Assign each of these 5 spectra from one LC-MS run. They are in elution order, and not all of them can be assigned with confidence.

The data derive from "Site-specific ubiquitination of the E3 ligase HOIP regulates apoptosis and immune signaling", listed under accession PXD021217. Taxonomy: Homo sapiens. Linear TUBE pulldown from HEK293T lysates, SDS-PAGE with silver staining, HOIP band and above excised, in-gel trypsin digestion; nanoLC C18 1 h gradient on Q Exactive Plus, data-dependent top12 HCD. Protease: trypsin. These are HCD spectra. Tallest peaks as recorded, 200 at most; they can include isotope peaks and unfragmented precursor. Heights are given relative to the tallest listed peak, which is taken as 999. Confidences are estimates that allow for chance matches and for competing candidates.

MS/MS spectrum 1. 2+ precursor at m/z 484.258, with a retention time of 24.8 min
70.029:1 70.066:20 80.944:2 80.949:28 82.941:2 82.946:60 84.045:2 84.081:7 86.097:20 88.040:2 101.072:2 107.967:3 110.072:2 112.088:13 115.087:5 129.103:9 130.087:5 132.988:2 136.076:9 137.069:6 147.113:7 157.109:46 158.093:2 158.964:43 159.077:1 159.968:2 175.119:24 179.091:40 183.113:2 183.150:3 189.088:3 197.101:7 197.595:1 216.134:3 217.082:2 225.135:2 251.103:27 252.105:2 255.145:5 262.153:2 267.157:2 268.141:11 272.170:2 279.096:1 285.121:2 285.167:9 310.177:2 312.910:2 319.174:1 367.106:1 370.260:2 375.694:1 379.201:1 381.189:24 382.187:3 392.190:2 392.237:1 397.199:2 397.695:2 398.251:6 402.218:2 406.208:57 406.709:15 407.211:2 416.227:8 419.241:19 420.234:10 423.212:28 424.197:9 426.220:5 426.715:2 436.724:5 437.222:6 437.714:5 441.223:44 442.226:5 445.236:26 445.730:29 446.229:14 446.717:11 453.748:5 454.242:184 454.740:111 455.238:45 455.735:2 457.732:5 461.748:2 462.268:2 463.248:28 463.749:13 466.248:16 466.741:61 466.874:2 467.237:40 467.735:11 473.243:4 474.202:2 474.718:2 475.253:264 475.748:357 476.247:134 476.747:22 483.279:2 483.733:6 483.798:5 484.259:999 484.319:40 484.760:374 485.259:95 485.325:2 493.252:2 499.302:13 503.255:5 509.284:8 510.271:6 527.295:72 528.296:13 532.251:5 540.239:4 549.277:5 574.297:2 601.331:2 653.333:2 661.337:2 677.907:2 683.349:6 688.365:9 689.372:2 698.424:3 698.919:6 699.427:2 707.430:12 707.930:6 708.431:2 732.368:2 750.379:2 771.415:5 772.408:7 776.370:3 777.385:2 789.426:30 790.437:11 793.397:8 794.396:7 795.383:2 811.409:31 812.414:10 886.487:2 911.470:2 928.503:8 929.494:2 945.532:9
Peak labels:
y1+ +R	175.119
y3+ +PF	419.241
y5+ +LE(na)	683.349
y6++ +R	420.234
b2+ +QR	285.167
b3+ +L	398.251
b4+ +E(na)	549.277
b6+ +PF	793.397
b6++	397.199
y1-H2O+	157.109
y1-NH3+	158.093
y3-NH3+	402.218
b2-H2O+	267.157
b2-NH3+	268.141
b4-NH3+	532.251
b6-NH3+	776.370
a1+	101.072
a3+	370.260
precursor-H2O++	475.253
precursor-NH3++	475.748
precursor++	484.259
imm. P	70.066
imm. Q-NH3	84.045
imm. L/I	86.097
imm. R-NH3	112.088
precursor-NH3++ M+1	476.247
precursor-NH3++ M+2	476.747
precursor++ M+1	484.760
precursor++ M+2	485.259
b6+ M+1	794.396
Peptide: QRLEPFR plus a sodium ion in place of a proton (+21.982 Da), site not determined (possible, 50%)

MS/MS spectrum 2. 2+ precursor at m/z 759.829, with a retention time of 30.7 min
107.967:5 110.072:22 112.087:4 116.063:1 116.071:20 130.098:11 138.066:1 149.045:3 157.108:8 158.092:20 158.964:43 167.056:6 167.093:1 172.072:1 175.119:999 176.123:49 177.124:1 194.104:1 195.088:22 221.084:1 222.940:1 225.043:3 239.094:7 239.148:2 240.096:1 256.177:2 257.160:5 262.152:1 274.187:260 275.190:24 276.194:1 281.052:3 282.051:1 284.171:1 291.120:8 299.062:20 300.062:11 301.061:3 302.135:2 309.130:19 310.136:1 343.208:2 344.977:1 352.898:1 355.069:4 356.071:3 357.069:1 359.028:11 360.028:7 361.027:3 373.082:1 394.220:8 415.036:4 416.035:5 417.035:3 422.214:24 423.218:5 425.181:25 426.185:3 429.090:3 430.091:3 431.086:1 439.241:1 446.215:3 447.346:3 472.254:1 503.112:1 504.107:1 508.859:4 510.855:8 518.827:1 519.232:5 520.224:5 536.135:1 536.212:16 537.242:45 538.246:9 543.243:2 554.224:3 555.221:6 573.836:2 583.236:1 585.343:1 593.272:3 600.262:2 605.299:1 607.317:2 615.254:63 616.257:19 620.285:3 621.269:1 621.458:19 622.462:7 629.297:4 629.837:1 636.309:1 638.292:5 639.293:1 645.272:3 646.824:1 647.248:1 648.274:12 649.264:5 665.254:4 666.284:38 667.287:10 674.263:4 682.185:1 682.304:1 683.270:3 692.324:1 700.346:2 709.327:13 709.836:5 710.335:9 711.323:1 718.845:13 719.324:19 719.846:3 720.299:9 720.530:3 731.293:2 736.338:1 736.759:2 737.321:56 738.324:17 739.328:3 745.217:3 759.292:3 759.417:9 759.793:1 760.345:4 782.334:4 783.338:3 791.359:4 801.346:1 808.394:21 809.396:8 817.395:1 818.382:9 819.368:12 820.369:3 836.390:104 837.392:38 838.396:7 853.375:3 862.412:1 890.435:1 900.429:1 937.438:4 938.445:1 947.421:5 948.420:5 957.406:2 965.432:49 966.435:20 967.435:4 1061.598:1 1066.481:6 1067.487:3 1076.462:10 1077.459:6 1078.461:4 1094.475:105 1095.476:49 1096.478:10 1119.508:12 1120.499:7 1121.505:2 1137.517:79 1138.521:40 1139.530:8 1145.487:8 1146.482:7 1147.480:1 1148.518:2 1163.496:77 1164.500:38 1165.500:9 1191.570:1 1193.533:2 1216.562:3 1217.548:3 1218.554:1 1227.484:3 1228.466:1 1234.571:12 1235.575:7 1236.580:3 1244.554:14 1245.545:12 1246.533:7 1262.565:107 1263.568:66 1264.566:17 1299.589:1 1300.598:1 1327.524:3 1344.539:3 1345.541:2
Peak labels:
y1+ +R	175.119
y2+ +V	274.187
y3+ +C[+47.9847]	425.181
y4+ +E	554.224
y5+ +E	683.270
y6+ +V	782.334
y7+ +A	853.375
b2+ +HG	195.088
b3+ +N	309.130
b4+ +L	422.214
b5+ +D	537.242
b6+ +E	666.284
b7+ +A	737.321
b8+ +V	836.390
b9+ +E	965.432
b10+ +E	1094.475
b12+ +C[+47.9847]V	1344.539
y1-H2O+	157.108
y1-NH3+	158.092
y2-H2O+	256.177
y2-NH3+	257.160
y4-H2O+	536.212
y5-H2O+	665.254
b3-H2O+	291.120
b5-H2O+	519.232
b6-H2O+	648.274
b6-NH3+	649.264
b7-NH3+	720.299
b8-H2O+	818.382
b8-NH3+	819.368
b9-H2O+	947.421
b10-H2O+	1076.462
a2+	167.093
a4+	394.220
a6+	638.292
a7+	709.327
a8+	808.394
a9+	937.438
a10+	1066.481
int. GN	172.072
imm. H	110.072
imm. R-NH3	112.087
y1+ M+1	176.123
y2+ M+1	275.190
y2+ M+2	276.194
b3+ M+1	310.136
b4+ M+1	423.218
y3+ M+1	426.185
b5+ M+1	538.246
a6+ M+1	639.293
b6+ M+1	667.287
a7+ M+1	710.335
b7+ M+1	738.324
b7+ M+2	739.328
y6+ M+1	783.338
a8+ M+1	809.396
b8-NH3+ M+1	820.369
b8+ M+1	837.392
b8+ M+2	838.396
a9+ M+1	938.445
b9-H2O+ M+1	948.420
b9+ M+1	966.435
b9+ M+2	967.435
a10+ M+1	1067.487
b10-H2O+ M+1	1077.459
b10-H2O+ M+2	1078.461
b10+ M+1	1095.476
b10+ M+2	1096.478
b12+ M+1	1345.541
Peptide: HGNLDEAVEEC[+47.9847]VR (possible, 40%)

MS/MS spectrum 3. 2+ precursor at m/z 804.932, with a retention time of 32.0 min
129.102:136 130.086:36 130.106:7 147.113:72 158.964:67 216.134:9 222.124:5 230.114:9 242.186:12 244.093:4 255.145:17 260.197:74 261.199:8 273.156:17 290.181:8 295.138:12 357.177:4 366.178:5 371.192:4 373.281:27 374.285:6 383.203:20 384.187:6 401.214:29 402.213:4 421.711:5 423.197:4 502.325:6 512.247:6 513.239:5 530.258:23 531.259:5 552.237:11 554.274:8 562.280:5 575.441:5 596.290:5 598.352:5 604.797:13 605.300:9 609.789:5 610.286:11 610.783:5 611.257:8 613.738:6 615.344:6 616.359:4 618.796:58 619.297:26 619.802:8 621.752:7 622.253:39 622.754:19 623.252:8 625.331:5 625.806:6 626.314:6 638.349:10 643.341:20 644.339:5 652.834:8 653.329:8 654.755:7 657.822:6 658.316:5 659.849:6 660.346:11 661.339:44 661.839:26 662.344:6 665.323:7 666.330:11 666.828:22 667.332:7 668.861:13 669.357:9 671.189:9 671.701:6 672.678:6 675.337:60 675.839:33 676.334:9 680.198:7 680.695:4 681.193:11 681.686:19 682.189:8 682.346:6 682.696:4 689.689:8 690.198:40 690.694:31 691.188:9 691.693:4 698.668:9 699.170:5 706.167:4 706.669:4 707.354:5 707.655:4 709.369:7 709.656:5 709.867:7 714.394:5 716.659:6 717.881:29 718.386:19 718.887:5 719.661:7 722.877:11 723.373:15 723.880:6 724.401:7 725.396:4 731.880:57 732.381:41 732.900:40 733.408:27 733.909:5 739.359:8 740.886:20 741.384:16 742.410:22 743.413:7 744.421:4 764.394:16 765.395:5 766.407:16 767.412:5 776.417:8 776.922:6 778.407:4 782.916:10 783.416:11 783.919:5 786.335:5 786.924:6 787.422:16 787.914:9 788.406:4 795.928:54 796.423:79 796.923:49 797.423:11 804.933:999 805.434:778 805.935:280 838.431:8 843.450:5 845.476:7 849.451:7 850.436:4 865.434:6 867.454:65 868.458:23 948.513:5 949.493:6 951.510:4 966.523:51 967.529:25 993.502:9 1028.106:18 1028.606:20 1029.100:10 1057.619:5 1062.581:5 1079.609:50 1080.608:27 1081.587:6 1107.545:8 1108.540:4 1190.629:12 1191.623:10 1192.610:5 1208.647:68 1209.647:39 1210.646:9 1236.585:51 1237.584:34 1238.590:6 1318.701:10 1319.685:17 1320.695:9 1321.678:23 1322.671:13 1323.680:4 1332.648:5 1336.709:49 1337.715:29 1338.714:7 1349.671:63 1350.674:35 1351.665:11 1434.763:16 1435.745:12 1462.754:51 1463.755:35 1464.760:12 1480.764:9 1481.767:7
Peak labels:
y1+ +K	147.113
y2+ +I	260.197
y6+	766.407
y7+ +T	867.454
y12+	1480.764
y12++	740.886
b6+	742.410
b7+ +T	843.450
b11+	1349.671
b11++	675.337
b12+ +I	1462.754
b12++	731.880
y1-H2O+	129.102
y1-NH3+	130.086
y2-H2O+	242.186
y7-H2O+	849.451
y7-NH3+	850.436
b6-H2O+	724.401
b11-NH3+	1332.648
b11-H2O++	666.330
b11-NH3++	666.828
b12-H2O++	722.877
b12-NH3++	723.373
a11+	1321.678
a12+	1434.763
precursor-H2O++	795.928
precursor-NH3++	796.423
precursor++	804.933
y1-H2O+ M+1	130.106
y2+ M+1	261.199
b11-NH3++ M+1	667.332
b11++ M+1	675.839
b11++ M+2	676.334
b12-NH3++ M+1	723.880
b12++ M+1	732.381
y12++ M+1	741.384
b6+ M+1	743.413
b6+ M+2	744.421
y6+ M+1	767.412
precursor-NH3++ M+1	796.923
precursor-NH3++ M+2	797.423
precursor++ M+1	805.434
precursor++ M+2	805.935
y7+ M+1	868.458
a11+ M+1	1322.671
a11+ M+2	1323.680
b11+ M+1	1350.674
b12+ M+1	1463.755
b12+ M+2	1464.760
y12+ M+1	1481.767
Peptide: KENKELTLENQIK plus a sodium ion in place of a proton (+21.982 Da), site not determined (probable, 90%)

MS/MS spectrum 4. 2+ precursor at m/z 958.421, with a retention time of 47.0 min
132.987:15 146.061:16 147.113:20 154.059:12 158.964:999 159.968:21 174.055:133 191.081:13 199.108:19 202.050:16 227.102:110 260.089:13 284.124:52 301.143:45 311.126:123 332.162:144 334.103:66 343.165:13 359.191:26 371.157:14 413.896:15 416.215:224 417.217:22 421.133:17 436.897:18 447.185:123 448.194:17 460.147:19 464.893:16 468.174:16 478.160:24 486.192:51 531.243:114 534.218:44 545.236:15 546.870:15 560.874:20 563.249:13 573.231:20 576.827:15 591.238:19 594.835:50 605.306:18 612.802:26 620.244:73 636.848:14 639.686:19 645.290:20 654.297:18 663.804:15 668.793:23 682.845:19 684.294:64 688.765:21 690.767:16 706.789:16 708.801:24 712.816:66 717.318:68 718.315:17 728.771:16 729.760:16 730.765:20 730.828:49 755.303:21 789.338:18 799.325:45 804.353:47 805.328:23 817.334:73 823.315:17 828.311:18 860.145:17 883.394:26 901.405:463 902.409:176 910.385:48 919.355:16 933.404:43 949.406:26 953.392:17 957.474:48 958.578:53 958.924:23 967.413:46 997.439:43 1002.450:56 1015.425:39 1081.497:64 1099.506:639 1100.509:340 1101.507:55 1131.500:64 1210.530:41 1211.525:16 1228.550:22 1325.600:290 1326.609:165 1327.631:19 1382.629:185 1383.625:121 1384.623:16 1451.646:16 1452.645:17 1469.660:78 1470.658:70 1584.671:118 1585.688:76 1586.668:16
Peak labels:
y1+ +K	147.113
y3+ +PD	359.191
y4+ +G	416.215
y5+ +D	531.243
y6+ +W	717.318
y7+ +S	804.353
y8+ +P	901.405
y9+ +T	1002.450
y10+ +P	1099.506
y11+ +E	1228.550
y12+ +P	1325.600
y13+ +G	1382.629
y14+ +S	1469.660
y15+ +D	1584.671
b2+ +LW(diox)	332.162
b3+ +D	447.185
b4+ +S	534.218
b5+ +G	591.238
b7+ +PE	817.334
b9+ +PT	1015.425
y8-H2O+	883.394
y10-H2O+	1081.497
y11-H2O+	1210.530
y12-H2O++	654.297
y14-H2O+	1451.646
y14-NH3+	1452.645
b5-H2O+	573.231
b7-H2O+	799.325
b9-H2O+	997.439
a5+	563.249
a7+	789.338
precursor-H2O++	949.406
int. PT	199.108
int. PE	227.102
int. DSG	260.089
int. GPE	284.124
int. W(diox)D	334.103
int. SGPE	371.157
int. W(diox)DS	421.133
int. W(diox)DSG	478.160
int. PTPSWD	684.294
y4+ M+1	417.217
y8+ M+1	902.409
y10+ M+1	1100.509
y10+ M+2	1101.507
y11-H2O+ M+1	1211.525
y12+ M+1	1326.609
y13+ M+1	1383.625
y13+ M+2	1384.623
y14+ M+1	1470.658
y15+ M+1	1585.688
Peptide: LW(diox)DSGPEPTPSWDGPDK (probable, 90%)

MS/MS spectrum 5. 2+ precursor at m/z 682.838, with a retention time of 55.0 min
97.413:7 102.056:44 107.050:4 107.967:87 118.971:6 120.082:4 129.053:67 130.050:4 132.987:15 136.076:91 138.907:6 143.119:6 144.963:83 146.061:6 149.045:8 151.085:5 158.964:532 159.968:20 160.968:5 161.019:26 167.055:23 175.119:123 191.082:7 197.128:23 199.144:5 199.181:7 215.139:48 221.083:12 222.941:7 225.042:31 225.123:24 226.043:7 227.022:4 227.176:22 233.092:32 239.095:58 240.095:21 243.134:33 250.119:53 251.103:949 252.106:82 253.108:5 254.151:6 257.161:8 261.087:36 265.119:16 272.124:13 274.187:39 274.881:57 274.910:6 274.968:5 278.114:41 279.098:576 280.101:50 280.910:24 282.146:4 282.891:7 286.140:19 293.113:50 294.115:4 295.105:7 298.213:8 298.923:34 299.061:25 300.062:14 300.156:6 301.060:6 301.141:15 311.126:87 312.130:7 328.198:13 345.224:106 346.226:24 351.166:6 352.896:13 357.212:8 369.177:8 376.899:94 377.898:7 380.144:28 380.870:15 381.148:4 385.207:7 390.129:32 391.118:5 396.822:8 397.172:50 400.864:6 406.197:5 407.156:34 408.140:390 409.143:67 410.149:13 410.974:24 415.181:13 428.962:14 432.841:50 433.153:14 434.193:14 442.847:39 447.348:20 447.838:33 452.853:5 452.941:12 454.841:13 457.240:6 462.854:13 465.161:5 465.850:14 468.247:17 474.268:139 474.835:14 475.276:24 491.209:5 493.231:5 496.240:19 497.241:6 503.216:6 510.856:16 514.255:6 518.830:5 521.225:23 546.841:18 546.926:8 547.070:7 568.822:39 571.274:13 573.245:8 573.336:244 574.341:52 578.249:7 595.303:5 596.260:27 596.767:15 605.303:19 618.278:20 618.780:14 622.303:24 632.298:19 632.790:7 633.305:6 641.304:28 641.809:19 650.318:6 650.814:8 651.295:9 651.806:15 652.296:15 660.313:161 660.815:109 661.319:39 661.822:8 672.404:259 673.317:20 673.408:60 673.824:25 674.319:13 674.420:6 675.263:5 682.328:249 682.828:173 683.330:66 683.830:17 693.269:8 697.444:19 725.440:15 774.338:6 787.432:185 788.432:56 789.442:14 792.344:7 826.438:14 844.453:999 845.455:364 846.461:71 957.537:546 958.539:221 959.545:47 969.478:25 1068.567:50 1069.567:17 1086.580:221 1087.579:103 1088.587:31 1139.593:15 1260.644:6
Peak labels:
y1+ +R	175.119
y2+ +V	274.187
y3+ +A	345.224
y4+ +E	474.268
y5+ +V	573.336
y6+ +V	672.404
y7+ +D	787.432
y8+ +G	844.453
y9+ +L	957.537
y10+ +E	1086.580
b2+ +N(deam)Y	279.098
b3+ +E	408.140
b4+ +L	521.225
b5+ +G	578.249
b6+ +D	693.269
b7+ +V	792.344
y2-NH3+	257.161
y3-NH3+	328.198
y4-NH3+	457.240
y8-H2O+	826.438
y10-H2O+	1068.567
b2-H2O+	261.087
b3-H2O+	390.129
b3-NH3+	391.118
b4-H2O+	503.216
b6-H2O+	675.263
b7-H2O+	774.338
a2+	251.103
a3+	380.144
a4+	493.231
int. VV	199.144
int. EL-CO	215.139
int. EL-H2O	225.123
int. EL	243.134
int. YE-CO	265.119
int. GDV	272.124
int. ELG-H2O	282.146
int. LGD	286.140
int. YE	293.113
int. ELG	300.156
int. LGDV	385.207
int. YEL	406.197
int. ELGD	415.181
imm. E	102.056
imm. Y	136.076
a2+ M+1	252.106
a2+ M+2	253.108
b2+ M+1	280.101
int. YE M+1	294.115
y3+ M+1	346.226
a3+ M+1	381.148
b3+ M+1	409.143
b3+ M+2	410.149
y4+ M+1	475.276
y5+ M+1	574.341
y6+ M+1	673.408
y7+ M+1	788.432
y7+ M+2	789.442
y8+ M+1	845.455
y8+ M+2	846.461
y9+ M+1	958.539
y9+ M+2	959.545
y10-H2O+ M+1	1069.567
y10+ M+1	1087.579
y10+ M+2	1088.587
Peptide: N(deam)YELGDVVEAVR (confident, 98%)